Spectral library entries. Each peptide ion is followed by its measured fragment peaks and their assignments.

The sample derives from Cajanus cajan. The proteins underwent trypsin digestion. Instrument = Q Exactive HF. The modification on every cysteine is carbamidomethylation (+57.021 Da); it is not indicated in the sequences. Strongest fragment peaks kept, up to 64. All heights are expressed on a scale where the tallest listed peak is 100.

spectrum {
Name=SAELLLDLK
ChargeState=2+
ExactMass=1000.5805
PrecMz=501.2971
130.0654 = 2, 130.0863 = 14 "y1-NH3", 131.0815 = 100 "a2", 147.1128 = 25 "y1", 158.0923 = 2, 159.0763 = 58 "b2", 173.0920 = 7 "internal AE-CO", 175.1191 = 13, 177.1022 = 5, 187.0713 = 2,
197.1283 = 9, 198.1233 = 2, 199.1802 = 14 "internal LL-CO", 201.0866 = 8 "internal AE", 201.1234 = 6 "internal LD-CO", 205.0969 = 12, 215.1389 = 18 "internal EL-CO", 225.1229 = 4 "internal EL-H2O", 226.1187 = 17, 227.1755 = 14 "internal LL",
229.1181 = 6 "internal LD", 242.1862 = 7 "y2-H2O", 243.1340 = 18 "internal EL", 260.1238 = 2 "a3", 260.1967 = 59 "y2", 270.1081 = 4 "b3-H2O", 288.1188 = 28 "b3", 314.1708 = 2 "internal AEL", 333.7001 = 2, 338.2075 = 8 "internal ELL-H2O",
339.2029 = 7, 342.1993 = 33 "internal LLD", 342.7142 = 5, 345.2240 = 7, 356.1811 = 2, 356.2172 = 10 "internal ELL", 357.2122 = 2 "y3-H2O", 375.2235 = 33 "y3", 383.1919 = 2 "b4-H2O", 401.2018 = 5 "b4",
410.2386 = 4, 423.2964 = 2, 427.2911 = 4, 451.2910 = 2, 455.2861 = 16 "internal LLLD", 458.3088 = 15, 471.2450 = 2, 488.3078 = 39 "y4", 566.3186 = 2, 568.3669 = 2,
569.3400 = 5, 584.3286 = 6, 586.3679 = 13, 587.3622 = 5, 588.3535 = 5, 601.3919 = 36 "y5", 666.3957 = 2, 683.4199 = 65, 701.4396 = 4, 714.4764 = 35 "y6",
825.5074 = 10 "y7-H2O", 843.5171 = 23 "y7", 853.5260 = 6, 914.5519 = 2 "y8"
}
Confidence: very high

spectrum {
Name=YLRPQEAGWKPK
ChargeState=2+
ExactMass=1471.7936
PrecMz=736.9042
130.0863 = 6 "y1-NH3", 147.1128 = 16 "y1", 159.0916 = 10 "immonium W", 175.1188 = 2, 187.1078 = 2, 204.1343 = 6, 223.6676 = 5, 223.6832 = 17, 223.6950 = 6, 223.7047 = 2,
223.7140 = 3, 226.1548 = 25 "y2-H2O", 244.1653 = 66 "y2", 249.1600 = 2 "a2", 298.1542 = 2, 302.5543 = 7, 315.1802 = 2 "internal WK", 355.1619 = 2 "internal PQE", 433.2553 = 10 "b3", 505.7507 = 2,
514.2659 = 8, 530.3050 = 6 "b4", 663.8505 = 4 "b11^2", 686.3113 = 4, 742.3827 = 3, 787.4124 = 5 "b6", 797.3937 = 3, 858.4493 = 4 "b7", 887.4694 = 3 "a8", 900.4418 = 3,
915.4681 = 17 "b8", 953.4940 = 2, 1028.5006 = 7, 1040.5494 = 2 "y9", 1073.5515 = 38 "a9", 1101.5443 = 28 "b9", 1118.5730 = 35, 1156.5583 = 8, 1229.6405 = 100 "b10", 1241.6475 = 3
}
Confidence: very high

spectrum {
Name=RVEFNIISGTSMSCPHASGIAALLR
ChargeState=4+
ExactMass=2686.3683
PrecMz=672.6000
136.0757 = 3, 168.0765 = 11, 175.1190 = 14 "y1", 186.0875 = 7, 201.1233 = 3 "internal IS", 219.0801 = 3 "internal SM", 235.1190 = 10 "internal PH", 262.1180 = 3 "internal FN", 300.1011 = 10, 317.1269 = 12,
323.6692 = 3 "b5^2", 385.2188 = 9 "b3", 401.2869 = 3 "y3", 413.2389 = 7, 419.1741 = 10, 436.2026 = 3, 447.1669 = 14, 504.7999 = 12 "y10^2", 532.2881 = 16 "b4", 543.3617 = 8 "y5",
553.3288 = 14 "y11^2", 603.3249 = 26, 618.3371 = 6 "a5", 631.3318 = 5, 631.8316 = 6, 646.3302 = 100 "b5", 663.3315 = 3, 663.8302 = 3, 667.3225 = 35, 676.8598 = 9 "y13^2",
713.4669 = 10 "y7", 716.4093 = 10, 717.4128 = 16, 731.4197 = 57 "a6", 742.3796 = 12 "y14^2", 759.4139 = 85 "b6", 780.4083 = 14, 781.4098 = 18, 785.8915 = 14 "y15^2", 800.4979 = 27 "y8",
815.4745 = 9, 816.4797 = 9, 818.4150 = 7, 836.4205 = 3 "y16^2", 844.5015 = 9 "a7", 864.9290 = 7 "y17^2", 871.5362 = 35 "y9", 872.4924 = 14 "b7", 879.4764 = 9, 880.4783 = 9,
890.4351 = 3, 899.4415 = 11 "y18-H2O^2", 908.4442 = 25 "y18^2", 945.3550 = 3, 962.5432 = 7, 963.5463 = 17, 988.3932 = 3, 1008.5892 = 15 "y10", 1027.5508 = 10, 1028.5411 = 5,
1094.5869 = 5, 1105.6471 = 64 "y11", 1265.6786 = 10 "y12", 1352.7061 = 10 "y13"
}
Confidence: very high